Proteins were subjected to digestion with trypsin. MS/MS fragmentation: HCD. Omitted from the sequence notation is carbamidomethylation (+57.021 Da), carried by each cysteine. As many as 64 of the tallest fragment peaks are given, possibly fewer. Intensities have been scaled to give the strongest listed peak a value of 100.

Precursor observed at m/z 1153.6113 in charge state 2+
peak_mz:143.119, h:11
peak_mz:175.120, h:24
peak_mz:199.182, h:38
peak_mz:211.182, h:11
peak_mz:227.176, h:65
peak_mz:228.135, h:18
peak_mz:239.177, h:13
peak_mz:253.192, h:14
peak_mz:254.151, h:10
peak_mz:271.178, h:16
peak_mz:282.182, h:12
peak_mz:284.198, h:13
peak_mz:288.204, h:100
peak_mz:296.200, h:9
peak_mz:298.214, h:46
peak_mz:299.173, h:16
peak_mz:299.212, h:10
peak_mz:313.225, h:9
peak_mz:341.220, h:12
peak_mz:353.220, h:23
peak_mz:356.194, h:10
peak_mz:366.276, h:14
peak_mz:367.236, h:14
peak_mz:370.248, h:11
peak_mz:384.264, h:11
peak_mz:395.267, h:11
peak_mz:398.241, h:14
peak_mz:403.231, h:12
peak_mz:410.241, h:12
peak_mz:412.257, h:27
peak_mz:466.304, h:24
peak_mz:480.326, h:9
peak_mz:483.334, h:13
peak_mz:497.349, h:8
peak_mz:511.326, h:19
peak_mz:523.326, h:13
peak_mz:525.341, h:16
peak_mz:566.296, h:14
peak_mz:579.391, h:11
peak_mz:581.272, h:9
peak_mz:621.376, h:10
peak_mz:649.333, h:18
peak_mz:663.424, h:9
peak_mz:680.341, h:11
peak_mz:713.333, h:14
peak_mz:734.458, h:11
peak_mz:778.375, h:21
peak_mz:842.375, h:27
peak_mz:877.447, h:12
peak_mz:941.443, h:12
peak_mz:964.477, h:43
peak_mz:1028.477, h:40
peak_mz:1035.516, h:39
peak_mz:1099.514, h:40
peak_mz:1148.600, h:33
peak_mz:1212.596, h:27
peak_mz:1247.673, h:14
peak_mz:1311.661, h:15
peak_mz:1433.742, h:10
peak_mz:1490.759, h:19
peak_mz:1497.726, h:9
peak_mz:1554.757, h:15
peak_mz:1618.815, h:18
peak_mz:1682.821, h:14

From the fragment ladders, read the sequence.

The neutral mass of the precursor (m/z 1153.6113, 2+) is 2305.208 Da.

y series, read from the C-terminus, beginning at water plus a proton (19.018):
y1 175.120: +156.102 = R
y2 288.204: +113.084 = L/I
y3 403.231: +115.027 = D
y4 566.296: +163.065 = Y
y5 713.333: +147.037 = M(+15.99)
y6 842.375: +129.042 = E
y7 941.443: +99.068 = V
y8 1028.477: +87.034 = S
y9 1099.514: +71.037 = A
y10 1212.596: +113.082 = L/I
y11 1311.661: +99.065 = V
y? 1497.726: +186.065 = a gap, perhaps W, or A + D, or E + G
y? 1554.757: +57.031 = G
y? 1682.821: +128.064 = a gap, perhaps Q, or A + G
Intact peptide (MH+) less the final y ion: 623.39 = an open gap

b ladder from the N-terminus, baseline proton = 1.007:
b2 227.176: +226.169 = maybe L/I + L/I
b3 298.214: +71.038 = A
b? 511.326: +213.112 = a gap, perhaps G + R, or N + V

Between the cleavages of b 511.326 and y 1682.821, by the precursor mass: 113.08 = L/I

Putting the steps together: <gap 226.169>A<gap 213.112>L<gap 128.064>G<gap 186.065>VLASVEM(+15.99)YDLR. This is not a full sequence. Read L as L or I.

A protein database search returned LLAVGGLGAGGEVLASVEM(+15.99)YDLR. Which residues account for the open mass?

Gap 226.169 -> LL (226.168)
Gap 213.112 -> VGG (213.111)
Gap 128.064 -> GA (128.059)
Gap 186.065 -> GE (186.064)
Whole peptide: calculated 2305.199 Da, measured 2305.208.

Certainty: almost certain, 99%
Peaks accounted for: y1 +R (175.12) | y2 +L (288.20) | y3 +D (403.23) | y4 +Y (566.30) | y5 +M(+15.99) (713.33) | y6 +E (842.38) | y7 +V (941.44) | y8 +S (1028.48) | y9 +A (1099.51) | y10 +L (1212.60) | y11 +V (1311.66) | y13 +GE (1497.73) | y14 +G (1554.76) | y16 +GA (1682.82) | b2 +LL (227.18) | b3 +A (298.21) | b6 +VGG (511.33) | y2-NH3 (271.18) | y5-CH4SO (649.33) | y6-CH4SO (778.38) | y7-CH4SO (877.45) | y8-CH4SO (964.48) | y9-CH4SO (1035.52) | y10-CH4SO (1148.60) | y11-CH4SO (1247.67) | y13-CH4SO (1433.74) | y14-CH4SO (1490.76) | y16-CH4SO (1618.82) | b8-H2O (663.42) | b9-H2O (734.46) | a2 (199.18) | a6 (483.33) | int. AVG (228.14) | int. LAV (284.20) | int. GLGA (299.17) | int. LAVG (341.22)